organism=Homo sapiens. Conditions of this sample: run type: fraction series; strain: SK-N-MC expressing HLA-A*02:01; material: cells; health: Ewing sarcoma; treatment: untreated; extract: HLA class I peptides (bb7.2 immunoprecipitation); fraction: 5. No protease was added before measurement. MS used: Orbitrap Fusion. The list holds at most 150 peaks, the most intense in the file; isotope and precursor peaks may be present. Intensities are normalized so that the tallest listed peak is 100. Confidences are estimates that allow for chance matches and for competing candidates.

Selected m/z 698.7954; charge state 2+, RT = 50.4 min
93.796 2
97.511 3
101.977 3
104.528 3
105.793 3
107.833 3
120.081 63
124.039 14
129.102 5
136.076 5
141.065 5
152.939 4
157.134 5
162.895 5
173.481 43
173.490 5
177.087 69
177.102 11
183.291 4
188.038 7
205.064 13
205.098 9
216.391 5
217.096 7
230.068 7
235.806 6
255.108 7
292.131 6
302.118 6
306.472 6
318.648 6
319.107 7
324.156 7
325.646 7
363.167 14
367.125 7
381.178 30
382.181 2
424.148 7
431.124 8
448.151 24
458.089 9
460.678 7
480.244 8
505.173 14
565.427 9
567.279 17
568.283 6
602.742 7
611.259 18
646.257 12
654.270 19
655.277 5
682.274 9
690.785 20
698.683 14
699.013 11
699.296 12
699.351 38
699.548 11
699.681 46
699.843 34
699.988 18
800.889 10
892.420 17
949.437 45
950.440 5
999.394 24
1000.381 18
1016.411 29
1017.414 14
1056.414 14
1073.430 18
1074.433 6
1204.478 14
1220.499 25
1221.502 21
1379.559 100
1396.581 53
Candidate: GM[Oxidation]NEGPNNSVGFSA, almost certain, 99%
Modifications: oxidation on M2
Molecular formula: C56H85N17O23S
Precursor error: +2.7 ppm
Backbone bonds with an ion: 9 of 13
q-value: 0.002
Organism: Homo sapiens
Ions assigned: 120.081 [F immonium]; 141.065 [b2-CH4SO]; 177.087 [y2]; 177.102 [int. GF-CO]; 205.064 [b2]; 205.098 [int. GF]; 255.108 [b3-CH4SO]; 292.131 [int. GFS]; 319.107 [b3]; 324.156 [y3]; 363.167 [y4-H2O]; 381.178 [y4]; 382.181 [y4 iso1]; 431.124 [b4-NH3]; 448.151 [b4]; 480.244 [y5]; 505.173 [b5]; 567.279 [y6]; 568.283 [y6 iso1]; 892.420 [y9]; 949.437 [y10]; 950.440 [y10 iso1]; 999.394 [b10-NH3]; 1016.411 [b10]; 1017.414 [b10 iso1]; 1056.414 [b11-NH3]; 1073.430 [b11]; 1074.433 [b11 iso1]; 1220.499 [b12]; 1221.502 [b12 iso1]; 1396.581 [precursor]